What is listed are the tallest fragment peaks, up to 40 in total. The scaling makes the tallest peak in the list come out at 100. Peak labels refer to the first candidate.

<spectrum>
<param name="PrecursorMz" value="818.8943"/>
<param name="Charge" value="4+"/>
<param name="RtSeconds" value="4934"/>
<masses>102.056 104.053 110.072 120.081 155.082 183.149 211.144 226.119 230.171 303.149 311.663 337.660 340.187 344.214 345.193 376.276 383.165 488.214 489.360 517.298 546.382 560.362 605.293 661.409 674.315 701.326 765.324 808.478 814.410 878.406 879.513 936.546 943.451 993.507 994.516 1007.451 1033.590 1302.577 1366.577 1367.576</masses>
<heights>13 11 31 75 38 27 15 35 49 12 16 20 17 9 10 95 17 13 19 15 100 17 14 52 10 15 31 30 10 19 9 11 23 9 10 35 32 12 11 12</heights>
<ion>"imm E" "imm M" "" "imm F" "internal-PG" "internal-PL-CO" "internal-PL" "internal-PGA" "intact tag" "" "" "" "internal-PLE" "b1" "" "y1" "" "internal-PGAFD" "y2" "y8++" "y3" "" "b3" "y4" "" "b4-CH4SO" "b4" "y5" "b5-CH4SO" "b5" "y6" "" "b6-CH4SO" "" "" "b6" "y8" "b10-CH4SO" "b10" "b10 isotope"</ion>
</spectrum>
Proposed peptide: [TMT6plex]-NM[Oxidation]NC[Carbamidomethyl]IEMGGNPLENSGFEPGAFDGLK[TMT6plex]
Match probability: 0.99
PTMs: a TMT 6/10/11-plex tag on the N-terminus, oxidation on M2, carbamidomethylation on C4 and a TMT 6/10/11-plex tag on K26
Error: +3.9 ppm
Intensity explained: 84%
Cleavages seen: 13 of 25
Organism: Mus musculus
Neutral mass: 3271.548 Da

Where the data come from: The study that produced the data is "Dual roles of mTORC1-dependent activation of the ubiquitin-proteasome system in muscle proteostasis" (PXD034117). Derived from Mus musculus. Sample details: material: skeletal muscle. Protease for the digest: trypsin. Instrument of acquisition: Q Exactive HF.